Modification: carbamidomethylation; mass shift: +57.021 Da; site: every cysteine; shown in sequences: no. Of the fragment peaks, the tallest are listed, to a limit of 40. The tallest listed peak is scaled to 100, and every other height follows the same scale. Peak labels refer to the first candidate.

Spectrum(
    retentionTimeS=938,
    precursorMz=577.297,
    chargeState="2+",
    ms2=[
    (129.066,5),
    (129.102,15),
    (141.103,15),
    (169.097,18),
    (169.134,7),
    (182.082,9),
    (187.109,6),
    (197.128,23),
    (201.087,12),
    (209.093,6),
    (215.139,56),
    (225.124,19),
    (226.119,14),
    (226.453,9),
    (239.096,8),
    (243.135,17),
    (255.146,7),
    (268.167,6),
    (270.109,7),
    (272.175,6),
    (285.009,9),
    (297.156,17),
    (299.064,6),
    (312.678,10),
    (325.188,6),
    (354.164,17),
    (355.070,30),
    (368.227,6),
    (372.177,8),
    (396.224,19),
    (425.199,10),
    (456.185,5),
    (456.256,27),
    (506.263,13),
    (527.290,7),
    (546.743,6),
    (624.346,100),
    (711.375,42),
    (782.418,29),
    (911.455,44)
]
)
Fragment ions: 272.175 [y2 +PR] | 456.256 [y4 +PS] | 527.290 [y5 +A] | 624.346 [y6 +P] | 312.678 [y6(2+)] | 711.375 [y7 +S] | 782.418 [y8 +A] | 911.455 [y9 +E] | 243.135 [b2 +EI] | 372.177 [b3 +E] | 255.146 [y2-NH3] | 225.124 [b2-H2O] | 354.164 [b3-H2O] | 425.199 [b4-H2O] | 215.139 [a2] | 141.103 [int PA-CO] | 169.097 [int PA] | 201.087 [int EA]
Proposed sequence: EIEASPAPSPR (secure)
Chemical formula: C49H80N14O18 | Monoisotopic mass: 1152.5775 Da | Backbone bonds with an ion: 7 of 10 | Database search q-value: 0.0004 | Observed mass: 1152.579 Da

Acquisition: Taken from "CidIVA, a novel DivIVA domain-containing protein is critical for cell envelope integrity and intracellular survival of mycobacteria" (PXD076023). The enzyme used for digestion was trypsin. The instrument was orbitrap, and the fragmentation method was HCD.